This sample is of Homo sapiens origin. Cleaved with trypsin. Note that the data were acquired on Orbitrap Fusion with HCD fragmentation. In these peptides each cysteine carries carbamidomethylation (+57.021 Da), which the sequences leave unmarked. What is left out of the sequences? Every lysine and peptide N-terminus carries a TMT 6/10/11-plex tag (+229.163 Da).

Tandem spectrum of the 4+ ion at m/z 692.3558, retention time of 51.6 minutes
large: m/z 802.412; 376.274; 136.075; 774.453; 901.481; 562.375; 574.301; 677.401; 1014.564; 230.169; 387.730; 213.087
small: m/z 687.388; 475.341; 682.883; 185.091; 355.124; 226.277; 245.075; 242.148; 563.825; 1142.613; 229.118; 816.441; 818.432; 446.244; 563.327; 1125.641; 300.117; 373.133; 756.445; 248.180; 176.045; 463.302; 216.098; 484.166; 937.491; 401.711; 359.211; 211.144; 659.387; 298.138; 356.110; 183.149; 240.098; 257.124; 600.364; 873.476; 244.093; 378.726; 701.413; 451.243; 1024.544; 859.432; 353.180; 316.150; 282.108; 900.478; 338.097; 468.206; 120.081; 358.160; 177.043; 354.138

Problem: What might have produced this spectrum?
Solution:
1. ESQIDVLQQDELDSYPDSVK (0.99)

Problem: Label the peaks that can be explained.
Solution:
m/z 136.075: imm. Y
m/z 185.091: internal PD-CO
m/z 213.087: internal PD
m/z 216.098: internal SQ
m/z 229.118: internal ID
m/z 230.169: whole tag
m/z 242.148: internal QI
m/z 244.093: internal QD
m/z 245.075: internal DE
m/z 257.124: internal QQ
m/z 282.108: internal PDS-H2O
m/z 298.138: internal LDS-H2O
m/z 300.117: internal PDS
m/z 316.150: internal LDS
m/z 355.124: internal QDE-H2O
m/z 358.160: internal DEL
m/z 359.211: b1
m/z 373.133: internal QDE
m/z 376.274: y1
m/z 378.726: y5-H2O²⁺
m/z 387.730: y5²⁺
m/z 446.244: b2
m/z 475.341: y2
m/z 562.375: y3
m/z 574.301: b3
m/z 659.387: y4-H2O
m/z 677.401: y4
m/z 687.388: b4
m/z 756.445: y5-H2O
m/z 774.453: y5
m/z 802.412: b5
m/z 901.481: b6
m/z 1014.564: b7
m/z 1024.544: y7
m/z 1142.613: b8